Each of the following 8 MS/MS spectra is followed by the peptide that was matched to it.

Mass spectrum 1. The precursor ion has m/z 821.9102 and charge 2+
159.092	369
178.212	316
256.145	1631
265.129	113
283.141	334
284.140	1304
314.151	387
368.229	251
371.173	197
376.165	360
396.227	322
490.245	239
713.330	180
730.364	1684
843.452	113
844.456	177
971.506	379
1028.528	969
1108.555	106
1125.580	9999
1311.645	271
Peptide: FSPWPGGALPAGWGSR
Match confidence: highly likely, 90%
Mods: none | Formula: C78H107N21O19 | Taxon: Trichoplusia ni
What each peak is:
159.092  Imm-W
256.145  int PW-28
283.141  int PGGA
284.140  int PW
314.151  b3-18
371.173  int SPW
396.227  int PGGAL
730.364  y7
843.452  y8
971.506  y10
1028.528  y11
1108.555  y12-17
1125.580  y12

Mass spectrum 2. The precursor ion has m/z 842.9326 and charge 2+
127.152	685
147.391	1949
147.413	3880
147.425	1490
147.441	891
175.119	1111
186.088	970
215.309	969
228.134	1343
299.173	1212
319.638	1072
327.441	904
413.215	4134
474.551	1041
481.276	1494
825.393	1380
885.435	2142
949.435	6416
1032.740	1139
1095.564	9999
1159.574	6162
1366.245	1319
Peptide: LNANIPLPATGEEAM(ox)K
Match confidence: highly likely, 90%
Mods: oxidation on M15 | Formula: C72H121N19O25S
What each peak is:
228.134  b2
299.173  b3
413.215  b4
885.435  y9-64
949.435  y9
1159.574  y11

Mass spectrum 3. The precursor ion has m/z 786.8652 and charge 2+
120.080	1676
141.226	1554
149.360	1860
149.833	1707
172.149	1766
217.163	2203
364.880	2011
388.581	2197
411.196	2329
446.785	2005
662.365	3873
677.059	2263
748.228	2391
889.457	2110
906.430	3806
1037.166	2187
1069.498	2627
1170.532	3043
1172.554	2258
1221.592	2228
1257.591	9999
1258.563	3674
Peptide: DSISTYEDLMTAAR
Match confidence: highly likely, 90%
Mods: none | Formula: C65H105N17O26S | Taxon: Trichoplusia ni
What each peak is:
662.365  y6
906.430  y8
1069.498  y9
1170.532  y10
1257.591  y11

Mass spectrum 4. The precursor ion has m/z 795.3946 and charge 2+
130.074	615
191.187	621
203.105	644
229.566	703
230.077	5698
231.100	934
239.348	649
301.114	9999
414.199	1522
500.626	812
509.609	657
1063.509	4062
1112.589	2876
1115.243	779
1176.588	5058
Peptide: DNAIIIDNLNM(ox)EAK
Match confidence: highly likely, 90%
Mods: oxidation on M11 | Formula: C66H112N18O25S | Taxon: Trichoplusia ni
What each peak is:
230.077  b2
301.114  b3
414.199  b4
1063.509  y9
1112.589  y10-64
1176.588  y10

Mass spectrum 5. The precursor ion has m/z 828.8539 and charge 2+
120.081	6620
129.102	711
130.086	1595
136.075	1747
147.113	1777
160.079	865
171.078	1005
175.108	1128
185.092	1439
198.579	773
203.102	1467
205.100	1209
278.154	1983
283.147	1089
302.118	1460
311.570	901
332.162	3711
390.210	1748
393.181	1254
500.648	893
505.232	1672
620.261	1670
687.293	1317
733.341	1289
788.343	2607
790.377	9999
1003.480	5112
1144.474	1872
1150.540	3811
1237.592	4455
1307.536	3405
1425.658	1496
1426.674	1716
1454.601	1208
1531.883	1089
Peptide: TTFYNNQTYMDMK
Match confidence: almost certain, 99%
Mods: none | Formula: C72H105N17O24S2
What each peak is:
120.081  Imm-F
129.102  y1-18
130.086  y1-17
136.075  Imm-Y
147.113  y1
175.108  a2
185.092  b2-18
203.102  b2
278.154  y2
332.162  b3-18
393.181  y3
1144.474  y9
1307.536  y10
1454.601  y11

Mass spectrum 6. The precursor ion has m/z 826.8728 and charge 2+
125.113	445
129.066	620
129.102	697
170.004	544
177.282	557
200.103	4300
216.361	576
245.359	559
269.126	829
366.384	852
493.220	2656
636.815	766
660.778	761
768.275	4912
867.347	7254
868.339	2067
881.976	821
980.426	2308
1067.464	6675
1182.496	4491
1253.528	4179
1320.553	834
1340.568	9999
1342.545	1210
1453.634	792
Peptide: AGALSADSIVC(cam)DTC(cam)GR
Match confidence: almost certain, 99%
Mods: carbamidomethylation on C11 and carbamidomethylation on C14 | Formula: C64H109N21O26S2 | Taxon: Trichoplusia ni
What each peak is:
129.066  b2
200.103  b3
493.220  y4
768.275  y6
867.347  y7
980.426  y8
1067.464  y9
1182.496  y10
1253.528  y11
1340.568  y12
1453.634  y13

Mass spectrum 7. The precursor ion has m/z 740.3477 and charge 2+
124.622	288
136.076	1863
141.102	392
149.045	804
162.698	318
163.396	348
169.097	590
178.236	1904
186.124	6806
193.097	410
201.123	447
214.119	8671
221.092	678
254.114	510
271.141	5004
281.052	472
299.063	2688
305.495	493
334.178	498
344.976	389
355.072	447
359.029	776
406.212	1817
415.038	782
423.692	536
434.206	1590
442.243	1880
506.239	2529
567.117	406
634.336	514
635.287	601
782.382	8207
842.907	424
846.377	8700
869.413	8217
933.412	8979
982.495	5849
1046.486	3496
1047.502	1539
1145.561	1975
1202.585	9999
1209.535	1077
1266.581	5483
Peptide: NVGYLSPNEPSM(ox)R
Match confidence: almost certain, 99%
Mods: oxidation on M12 | Formula: C62H98N18O22S | Taxon: Trichoplusia ni
What each peak is:
136.076  Imm-Y
186.124  a2
193.097  int GY-28
201.123  int LS
214.119  b2
221.092  int GY
254.114  b3-17
271.141  b3
334.178  int GYL
406.212  a4
423.692  y7^2+
434.206  b4
442.243  y4-64
506.239  y4
635.287  y5
782.382  y7-64
846.377  y7
869.413  y8-64
933.412  y8
982.495  y9-64
1046.486  y9
1145.561  y10-64
1202.585  y11-64
1266.581  y11

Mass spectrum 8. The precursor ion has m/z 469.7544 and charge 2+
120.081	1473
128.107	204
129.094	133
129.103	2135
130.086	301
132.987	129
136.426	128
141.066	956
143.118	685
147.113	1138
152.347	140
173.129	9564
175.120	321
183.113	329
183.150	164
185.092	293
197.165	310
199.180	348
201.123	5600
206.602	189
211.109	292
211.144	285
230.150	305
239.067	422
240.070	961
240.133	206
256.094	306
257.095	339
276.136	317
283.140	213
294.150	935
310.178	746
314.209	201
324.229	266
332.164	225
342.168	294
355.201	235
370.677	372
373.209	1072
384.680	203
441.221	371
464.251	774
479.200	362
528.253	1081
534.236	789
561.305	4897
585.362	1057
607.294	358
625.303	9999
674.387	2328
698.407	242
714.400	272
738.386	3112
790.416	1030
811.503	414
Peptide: SILPSFM(ox)K
Match confidence: almost certain, 99%
Mods: oxidation on M7 | Formula: C43H71N9O12S
What each peak is:
120.081  Imm-F
129.103  y1-18
130.086  y1-17
147.113  y1
173.129  a2
183.113  b2-18
183.150  int LP-28
185.092  int PS
201.123  b2
211.144  int LP
230.150  y2-64
276.136  y2-18
294.150  y2
314.209  b3
324.229  int ILP
332.164  int PSF
441.221  y3
464.251  y4-64
479.200  int PSFM(ox)
528.253  y4
561.305  y5-64
607.294  y5-18
625.303  y5
674.387  y6-64
738.386  y6

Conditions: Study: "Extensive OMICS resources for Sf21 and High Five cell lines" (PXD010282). The study covers Spodoptera frugiperda and Trichoplusia ni. Cleavage enzyme: trypsin. Where isotope peaks gave a fragment's charge, it was converted to its singly charged m/z.